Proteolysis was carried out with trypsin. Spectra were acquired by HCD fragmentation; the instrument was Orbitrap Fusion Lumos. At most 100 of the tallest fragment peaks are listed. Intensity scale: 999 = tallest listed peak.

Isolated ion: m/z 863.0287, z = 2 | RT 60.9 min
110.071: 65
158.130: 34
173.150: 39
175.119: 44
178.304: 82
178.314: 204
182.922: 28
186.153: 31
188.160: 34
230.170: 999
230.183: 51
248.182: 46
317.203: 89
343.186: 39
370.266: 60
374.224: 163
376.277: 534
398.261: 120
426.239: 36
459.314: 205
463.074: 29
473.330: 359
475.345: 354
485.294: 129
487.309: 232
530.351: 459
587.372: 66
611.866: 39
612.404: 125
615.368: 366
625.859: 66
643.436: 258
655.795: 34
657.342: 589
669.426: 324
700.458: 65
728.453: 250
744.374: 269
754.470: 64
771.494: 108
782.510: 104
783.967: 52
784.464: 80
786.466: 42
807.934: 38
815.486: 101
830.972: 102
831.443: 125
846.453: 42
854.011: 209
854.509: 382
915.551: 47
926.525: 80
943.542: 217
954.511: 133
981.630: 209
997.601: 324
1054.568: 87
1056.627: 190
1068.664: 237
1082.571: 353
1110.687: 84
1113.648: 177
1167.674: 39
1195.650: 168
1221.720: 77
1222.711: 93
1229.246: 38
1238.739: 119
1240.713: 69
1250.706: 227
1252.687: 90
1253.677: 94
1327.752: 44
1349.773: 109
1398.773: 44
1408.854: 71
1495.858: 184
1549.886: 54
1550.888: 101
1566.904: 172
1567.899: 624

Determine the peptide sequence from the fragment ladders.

Precursor m/z 863.0287, charge 2+, neutral mass 1724.043 Da.

y series from the C-terminal end, starting value H2O + H+ (19.018):
y1 376.277: +357.259 = K(+229.16)
y2 475.345: +99.068 = V
y3 612.404: +137.059 = H
y4 669.426: +57.022 = G
y5 782.510: +113.084 = L/I
y7 997.601: +215.091 = possibly N + T, or Q + S
y8 1110.687: +113.086 = L/I
y9 1238.739: +128.052 = Q
y11 1408.854: +170.115 = possibly A + V, or G + L/I
Subtract the last y ion from the whole peptide (MH+): 316.20 = S with the terminal +229.16

b fragments, read from the N-terminus, starting with one proton (1.007):
b1 317.203: +316.196 = S with the terminal +229.16
b2 374.224: +57.021 = G
b3 487.309: +113.085 = L/I
b4 615.368: +128.059 = Q
b5 728.453: +113.085 = L/I
b6 815.486: +87.033 = S
b7 943.542: +128.056 = Q
b8 1056.627: +113.085 = L/I
b9 1113.648: +57.021 = G
b10 1250.706: +137.058 = H
b11 1349.773: +99.067 = V
Remaining mass between the last b ion and MH+ - H2O: 357.27 = K(+229.16)

The match is the peptide (+229.16)-SGIQISQLGHVK(+229.16). Its calculated mass is 1724.035 Da. The mass differences alone cannot distinguish L from I.

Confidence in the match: confident, 99%
Fragment matches: 110.071 is immonium H | 230.170 is tag ion | 317.203 is b1 | 374.224 is b2 | 376.277 is y1 | 459.314 is a3 | 475.345 is y2 | 487.309 is b3 | 587.372 is a4 | 612.404 is y3 | 615.368 is b4 | 625.859 is b10++ | 669.426 is y4 | 700.458 is a5 | 728.453 is b5 | 782.510 is y5 | 815.486 is b6 | 854.509 is precursor-NH3++ | 915.551 is a7 | 926.525 is b7-NH3 | 943.542 is b7 | 997.601 is y7 | 1056.627 is b8 | 1110.687 is y8 | 1113.648 is b9 | 1221.720 is y9-NH3 | 1222.711 is a10 | 1238.739 is y9 | 1250.706 is b10 | 1349.773 is b11 | 1408.854 is y11